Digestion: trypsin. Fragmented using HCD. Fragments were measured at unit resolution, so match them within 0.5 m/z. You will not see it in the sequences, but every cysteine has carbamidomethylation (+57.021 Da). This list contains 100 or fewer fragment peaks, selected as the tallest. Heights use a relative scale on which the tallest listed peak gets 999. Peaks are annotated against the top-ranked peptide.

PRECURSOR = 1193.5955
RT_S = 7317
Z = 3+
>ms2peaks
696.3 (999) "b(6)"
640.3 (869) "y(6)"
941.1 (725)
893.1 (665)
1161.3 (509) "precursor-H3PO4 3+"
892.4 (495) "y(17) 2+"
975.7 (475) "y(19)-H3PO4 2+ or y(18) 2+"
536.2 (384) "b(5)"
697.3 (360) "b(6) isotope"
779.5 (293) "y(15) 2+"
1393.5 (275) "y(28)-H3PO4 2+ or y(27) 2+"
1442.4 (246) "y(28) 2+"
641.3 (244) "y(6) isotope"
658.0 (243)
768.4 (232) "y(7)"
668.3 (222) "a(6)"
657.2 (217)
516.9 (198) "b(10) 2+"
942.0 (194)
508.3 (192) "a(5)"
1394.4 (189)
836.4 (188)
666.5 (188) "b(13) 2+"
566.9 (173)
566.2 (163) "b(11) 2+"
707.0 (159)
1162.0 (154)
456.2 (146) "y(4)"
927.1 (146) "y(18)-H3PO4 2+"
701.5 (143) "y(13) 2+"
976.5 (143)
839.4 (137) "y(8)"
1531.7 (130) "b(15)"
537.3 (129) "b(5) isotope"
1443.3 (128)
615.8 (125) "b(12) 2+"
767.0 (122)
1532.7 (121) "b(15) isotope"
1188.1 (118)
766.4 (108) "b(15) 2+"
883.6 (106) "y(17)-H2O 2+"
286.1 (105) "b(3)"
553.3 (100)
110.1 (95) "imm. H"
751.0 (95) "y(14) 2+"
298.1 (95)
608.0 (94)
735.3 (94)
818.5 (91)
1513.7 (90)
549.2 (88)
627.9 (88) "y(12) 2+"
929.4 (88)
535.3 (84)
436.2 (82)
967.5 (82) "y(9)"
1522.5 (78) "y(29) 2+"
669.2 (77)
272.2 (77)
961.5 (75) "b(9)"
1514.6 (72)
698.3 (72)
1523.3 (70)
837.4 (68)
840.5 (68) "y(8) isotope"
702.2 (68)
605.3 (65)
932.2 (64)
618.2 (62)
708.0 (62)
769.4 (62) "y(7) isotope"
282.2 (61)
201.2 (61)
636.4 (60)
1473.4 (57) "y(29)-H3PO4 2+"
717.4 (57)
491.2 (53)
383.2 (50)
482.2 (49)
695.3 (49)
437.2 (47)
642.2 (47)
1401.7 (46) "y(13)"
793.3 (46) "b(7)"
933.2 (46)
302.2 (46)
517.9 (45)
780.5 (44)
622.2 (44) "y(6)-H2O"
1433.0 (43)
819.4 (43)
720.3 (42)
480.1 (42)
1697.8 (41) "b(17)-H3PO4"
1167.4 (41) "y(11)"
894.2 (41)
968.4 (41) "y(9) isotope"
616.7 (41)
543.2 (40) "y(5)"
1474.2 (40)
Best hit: VDALHCPPAAVVTVTPS[+79.9663]PEGVFSSLQAKPSPSPR (fairly confident, 90%)
Modifications: phosphorylation on S17; Calculated monoisotopic mass: 3577.7640 Da; Precursor error: +0.2 ppm; Intensity explained: 59%; Backbone bonds with an ion: 22 of 33; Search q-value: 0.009